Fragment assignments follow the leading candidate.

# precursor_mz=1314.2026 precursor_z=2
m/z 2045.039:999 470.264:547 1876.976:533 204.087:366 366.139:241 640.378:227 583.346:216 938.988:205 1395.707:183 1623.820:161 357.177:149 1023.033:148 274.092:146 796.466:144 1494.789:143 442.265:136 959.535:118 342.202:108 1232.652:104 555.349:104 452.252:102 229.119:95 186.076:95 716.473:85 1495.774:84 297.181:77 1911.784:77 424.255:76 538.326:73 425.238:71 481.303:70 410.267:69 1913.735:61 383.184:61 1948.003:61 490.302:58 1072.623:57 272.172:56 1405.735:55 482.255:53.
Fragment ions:
y2 +PR 272.17
y6 640.38
y8 +GV 796.47
y9 +Y 959.54
y10 +L 1072.62
y11 +C[Carbamidomethyl] 1232.65
y12 +Y 1395.71
y13 +V 1494.79
y14 +E 1623.82
y17 +PGV 1876.98
y17++ 938.99
y18 +A 1948.00
y19++ +P 1023.03
b2 +DL 229.12
b3 +L 342.20
b5 +AG 470.26
b6 +L 583.35
b20 2045.04
b5-H2O 452.25
a5 442.27
a6 555.35
First choice: DLLAGLPAPGVEVYC[Carbamidomethyl]LYGVGLPTPR
Certainty: near certain, 99%
Theoretical neutral mass: 2626.3829 Da | Mass error: +2.9 ppm | Bonds covered: 16 of 24 | Species: Homo sapiens | Measured neutral mass: 2626.391 Da

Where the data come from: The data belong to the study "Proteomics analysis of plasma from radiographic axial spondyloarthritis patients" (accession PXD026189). The sample analysed here came from Homo sapiens. Experimental condition: material: depleted plasma; treatment: adalimumab; clinical group: axial spondyloarthritis, non-responder. Protein cleavage by trypsin. MS used: Q Exactive HF.